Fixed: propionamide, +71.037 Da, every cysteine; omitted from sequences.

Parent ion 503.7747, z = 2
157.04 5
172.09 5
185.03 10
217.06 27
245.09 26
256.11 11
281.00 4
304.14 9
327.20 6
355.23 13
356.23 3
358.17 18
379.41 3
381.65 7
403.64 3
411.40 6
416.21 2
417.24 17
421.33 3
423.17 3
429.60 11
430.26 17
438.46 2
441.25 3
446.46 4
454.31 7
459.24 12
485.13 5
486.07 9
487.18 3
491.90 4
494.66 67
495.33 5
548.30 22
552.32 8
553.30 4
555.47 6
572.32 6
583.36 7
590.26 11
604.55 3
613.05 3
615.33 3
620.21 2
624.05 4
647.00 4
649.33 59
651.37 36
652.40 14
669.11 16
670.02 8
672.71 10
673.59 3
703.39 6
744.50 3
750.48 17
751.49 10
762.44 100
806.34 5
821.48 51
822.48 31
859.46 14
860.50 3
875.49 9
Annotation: 304.14 (y(2) +RE), 417.24 (y(3) +I), 548.30 (y(4) +M), 649.33 (y(5) +T), 762.44 (y(6) +L), 381.65 (y(6)²⁺), 875.49 (y(7) +L), 245.09 (b(2) +ML), 358.17 (b(3) +L), 459.24 (b(4) +T), 590.26 (b(5) +M), 703.39 (b(6) +I), 859.46 (b(7) +R), 430.26 (b(7)²⁺), 441.25 (b(4)-H2O), 572.32 (b(5)-H2O), 217.06 (a(2)), 494.66 (prec-H2O²⁺), 860.50 (b(7) 13C)
Putative peptide: MLLTMIRE
Estimated probability: 99%
Mods: none
Elemental formula: C43H79N11O12S2
Theoretical neutral mass: 1005.5351 Da
Precursor error: -0.3 ppm
Intensity explained: 54%
Cleavages seen: 7 of 7
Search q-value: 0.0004
Observed mass: 1005.535 Da

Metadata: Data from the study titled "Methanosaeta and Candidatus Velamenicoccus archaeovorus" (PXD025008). Sample conditions: run type: fraction series; organism: Methanosaeta and Candidatus Velamenicoccus archaeovorus (enrichment culture); material: cells; medium: methanogenic medium with limonene as carbon source; fraction: gel slice 10. Proteolysis was carried out with trypsin. Precursors were fragmented using CID; instrument: LTQ Orbitrap Velos. Fragment tolerance: 0.5 m/z.